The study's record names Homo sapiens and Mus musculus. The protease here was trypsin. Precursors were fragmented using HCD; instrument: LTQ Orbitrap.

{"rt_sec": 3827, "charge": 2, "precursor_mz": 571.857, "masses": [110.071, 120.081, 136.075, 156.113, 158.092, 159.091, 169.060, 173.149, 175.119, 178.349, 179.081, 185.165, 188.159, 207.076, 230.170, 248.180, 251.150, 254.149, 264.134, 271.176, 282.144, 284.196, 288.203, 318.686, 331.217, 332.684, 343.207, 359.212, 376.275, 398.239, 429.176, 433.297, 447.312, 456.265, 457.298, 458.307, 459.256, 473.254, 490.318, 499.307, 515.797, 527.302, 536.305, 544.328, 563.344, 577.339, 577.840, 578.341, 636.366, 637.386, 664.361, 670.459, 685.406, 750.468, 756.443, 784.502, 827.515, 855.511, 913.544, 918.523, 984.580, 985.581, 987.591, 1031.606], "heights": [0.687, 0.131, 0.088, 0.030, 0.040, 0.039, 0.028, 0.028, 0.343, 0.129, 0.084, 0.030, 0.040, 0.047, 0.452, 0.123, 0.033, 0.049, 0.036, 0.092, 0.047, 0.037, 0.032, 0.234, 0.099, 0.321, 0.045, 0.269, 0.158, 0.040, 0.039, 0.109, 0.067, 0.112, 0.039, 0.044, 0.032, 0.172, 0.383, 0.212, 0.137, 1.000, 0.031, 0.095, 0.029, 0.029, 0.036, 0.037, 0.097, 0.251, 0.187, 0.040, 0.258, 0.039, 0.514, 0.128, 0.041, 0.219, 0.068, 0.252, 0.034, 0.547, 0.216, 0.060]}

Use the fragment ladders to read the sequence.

The neutral mass is 1141.699 Da for the 2+ precursor at m/z 571.857.

y ladder from the C-terminus, baseline water + proton = 19.018:
y1 175.119: +156.101 = R
y2 288.203: +113.084 = L/I
y4 458.307: +170.104 = possibly A + V, or G + L/I (order not shown)
y6 670.459: +212.152 = possibly L/I + V (order not shown)
y7 784.502: +114.043 = N
Delta mass, final y ion to intact peptide (MH+): 358.20 = E with the terminal +229.16

b ladder, starting at 1.007 for a proton, read from the N-terminus:
b1 359.212: +358.205 = E with the terminal +229.16
b2 473.254: +114.042 = N
b4 685.406: +212.152 = possibly L/I + V (order not shown)
b5 756.443: +71.037 = A
b6 855.511: +99.068 = V
MH+ less water exceeds the last b ion by 269.19, corresponding to possibly L/I + R (order not shown)

Partial sequence: [+229.1629]-EN[gap 212.152]AVLR. Each L may be isoleucine.

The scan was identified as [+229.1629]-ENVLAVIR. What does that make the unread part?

212.152 = VL (calculated 212.152)
Its calculated mass is 1141.702 Da, and the precursor gives 1141.699.

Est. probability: 99%
Peak labels:
b5+	756.443
intact tag	230.170
y1+	175.119
b1+	359.212
b4+	685.406
b6+	855.511
b2+	473.254
y7+	784.502
a1+	331.217
a3+	544.328
y2-NH3+	271.176
y4+	458.307
a6+	827.515
y1-NH3+	158.092
y6+	670.459
internal NVLA	398.239
internal VLA	284.196
y2+	288.203
precursor-NH3++	563.344